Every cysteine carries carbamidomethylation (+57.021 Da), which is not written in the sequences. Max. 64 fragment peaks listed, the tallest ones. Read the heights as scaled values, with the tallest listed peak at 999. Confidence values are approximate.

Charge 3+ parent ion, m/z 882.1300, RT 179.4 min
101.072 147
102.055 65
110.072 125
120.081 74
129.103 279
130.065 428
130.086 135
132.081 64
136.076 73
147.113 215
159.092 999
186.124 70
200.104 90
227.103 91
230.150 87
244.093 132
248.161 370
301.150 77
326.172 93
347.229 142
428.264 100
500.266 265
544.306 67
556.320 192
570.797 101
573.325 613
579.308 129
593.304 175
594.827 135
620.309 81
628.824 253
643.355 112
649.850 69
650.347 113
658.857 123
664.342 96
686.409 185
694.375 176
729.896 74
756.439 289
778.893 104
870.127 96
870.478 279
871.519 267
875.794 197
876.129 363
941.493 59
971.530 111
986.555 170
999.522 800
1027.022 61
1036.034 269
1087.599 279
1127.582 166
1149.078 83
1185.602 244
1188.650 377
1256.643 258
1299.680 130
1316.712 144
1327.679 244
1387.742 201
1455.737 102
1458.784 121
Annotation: 101.07 -> imm Q | 102.06 -> imm E | 129.10 -> y1-18 | 130.09 -> y1-17 | 147.11 -> y1 | 159.09 -> imm W | 186.12 -> internal-GK | 200.10 -> internal-AQ | 227.10 -> internal-PE | 230.15 -> y2-18 | 244.09 -> internal-NE | 248.16 -> y2 | 301.15 -> internal-AQT | 326.17 -> internal-PEV | 347.23 -> y3 | 428.26 -> b4 | 500.27 -> b9(2+) | 544.31 -> y10(2+) | 556.32 -> b5 | 573.33 -> y5 | 593.30 -> b10(2+) | 594.83 -> y11(2+) | 620.31 -> b11-17(2+) | 628.82 -> b11(2+) | 643.36 -> b6 | 649.85 -> y12-18(2+) | 650.35 -> y12-17(2+) | 658.86 -> y12(2+) | 664.34 -> b12(2+) | 686.41 -> y6 | 694.38 -> y13(2+) | 729.90 -> y14(2+) | 756.44 -> b7 | 778.89 -> b14(2+) | 870.48 -> b8 | 871.52 -> y8 | 875.79 -> precursor-18(3+) | 876.13 -> precursor-17(3+) | 971.53 -> a9 | 986.56 -> y9 | 999.52 -> b9 | 1027.02 -> b19-18(2+) | 1036.03 -> b19(2+) | 1087.60 -> y10 | 1149.08 -> b21(2+) | 1185.60 -> b10 | 1188.65 -> y11 | 1256.64 -> b11 | 1299.68 -> y12-17 | 1316.71 -> y12 | 1327.68 -> b12 | 1387.74 -> y13 | 1455.74 -> b13 | 1458.78 -> y14
First choice: RSALQSINEWAAQTTDGKLPEVTK via the M+1 peak [90%]
Elemental formula: C114H187N33O39; Theoretical neutral mass: 2642.3664 Da; From protein: Serpin H1 (SERPINH1, P50454); Protein positions: 167-190; Taxon: Homo sapiens; Neutral mass: 2643.368 Da (M+1 peak)

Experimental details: Species: Homo sapiens. Experimental condition: material: cells; extract: HLA class I bound peptides (immunoprecipitation); fraction: SCX fraction 3. Peptide fragmentation: HCD.